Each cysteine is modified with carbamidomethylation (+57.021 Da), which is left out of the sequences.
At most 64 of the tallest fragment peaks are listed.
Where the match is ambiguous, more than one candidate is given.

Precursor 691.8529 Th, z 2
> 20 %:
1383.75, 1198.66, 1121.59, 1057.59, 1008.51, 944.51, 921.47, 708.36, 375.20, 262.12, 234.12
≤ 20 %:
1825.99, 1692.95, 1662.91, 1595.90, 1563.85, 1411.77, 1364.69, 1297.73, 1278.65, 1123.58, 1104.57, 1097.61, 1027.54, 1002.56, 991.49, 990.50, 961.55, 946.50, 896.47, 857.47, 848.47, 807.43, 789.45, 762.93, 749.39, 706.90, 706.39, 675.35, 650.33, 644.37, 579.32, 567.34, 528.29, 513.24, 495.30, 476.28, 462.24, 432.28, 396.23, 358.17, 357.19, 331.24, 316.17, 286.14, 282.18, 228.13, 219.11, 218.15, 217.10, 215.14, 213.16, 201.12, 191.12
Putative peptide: NFLSNVEM[+15.9949]TLAK
Certainty: 99%
Molecular formula: C60H99N15O20S
Precursor mass error: +0.1 ppm
Share of listed intensity explained: 57%
Cleavages seen: 9 of 11
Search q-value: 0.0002
From protein: Phosphoenolpyruvate carboxylase (ppc, A0ABY3Z4W4)
Protein's organism: Streptomyces rimosus
Measured neutral mass: 1381.691 Da
Peak labels: 218.15 (y(2)); 331.24 (y(3)); 432.28 (y(4)); 579.32 (y(5)); 708.36 (y(6)); 807.43 (y(7)); 921.47 (y(8)); 1008.51 (y(9)); 1121.59 (y(10)); 262.12 (b(2)); 375.20 (b(3)); 462.24 (b(4)); 675.35 (b(6)); 201.12 (y(2)-17); 857.47 (y(8)-64); 944.51 (y(9)-64); 990.50 (y(9)-18); 1057.59 (y(10)-64); 1104.57 (y(10)-17); 357.19 (b(3)-18); 358.17 (b(3)-17); 234.12 (a(2)); 215.14 (internal TL)

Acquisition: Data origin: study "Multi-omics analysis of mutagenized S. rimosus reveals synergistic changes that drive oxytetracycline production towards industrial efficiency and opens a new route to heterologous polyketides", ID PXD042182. Source species: Streptomyces rimosus subsp. rimosus. Sample details: material: cells. Proteolytic enzyme: trypsin. The experiment used Q Exactive HF as its mass spectrometer. Fragments with a clear isotope pattern were recalculated as singly charged ions.